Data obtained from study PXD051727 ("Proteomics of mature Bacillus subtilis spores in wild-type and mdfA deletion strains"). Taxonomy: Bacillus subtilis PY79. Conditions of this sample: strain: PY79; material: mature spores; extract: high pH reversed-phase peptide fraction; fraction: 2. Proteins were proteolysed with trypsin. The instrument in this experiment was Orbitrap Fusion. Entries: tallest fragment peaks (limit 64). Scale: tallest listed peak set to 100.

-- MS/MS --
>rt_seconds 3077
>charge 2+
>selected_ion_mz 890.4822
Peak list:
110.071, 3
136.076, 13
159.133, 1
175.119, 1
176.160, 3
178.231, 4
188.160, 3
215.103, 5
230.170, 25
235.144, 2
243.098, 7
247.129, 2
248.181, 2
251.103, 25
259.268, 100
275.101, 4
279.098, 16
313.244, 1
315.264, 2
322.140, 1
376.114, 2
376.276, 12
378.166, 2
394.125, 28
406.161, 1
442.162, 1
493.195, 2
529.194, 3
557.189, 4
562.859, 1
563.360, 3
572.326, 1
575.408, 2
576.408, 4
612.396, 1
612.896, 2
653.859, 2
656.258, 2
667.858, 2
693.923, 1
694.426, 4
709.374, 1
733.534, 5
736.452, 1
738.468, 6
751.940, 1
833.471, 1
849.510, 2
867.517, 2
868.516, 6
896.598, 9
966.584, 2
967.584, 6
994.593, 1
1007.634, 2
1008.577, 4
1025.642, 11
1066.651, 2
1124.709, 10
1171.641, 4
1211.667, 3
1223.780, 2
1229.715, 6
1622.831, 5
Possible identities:
  DYDYVVEYK[+229.1629]K[+229.1629] - high
PTMs: a TMT 6/10/11-plex tag on K9 and a TMT 6/10/11-plex tag on K10 | Elemental formula: C78[13C]8H128N14[15N]2O24 | Share of listed intensity explained: 44% | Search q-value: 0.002 | Protein match: Spore coat protein C (cotC, P07790) | Protein's organism: Bacillus subtilis | Neutral mass: 1778.950 Da | Residues whose order the peaks leave open: D1-Y2
Interpreted peaks: y1 = 376.276; y2 = 733.534; y3 = 896.598; y4 = 1025.642; y5 = 1124.709; y5(2+) = 562.859; y6 = 1223.780; y6(2+) = 612.396; y7(2+) = 693.923; b2 = 279.098; b3 = 394.125; b4 = 557.189; b5 = 656.258; y4-H2O = 1007.634; b3-H2O = 376.114; a2 = 251.103; a4 = 529.194; int DYV = 378.166; int YDY = 442.162; immonium Y = 136.076; intact tag = 230.170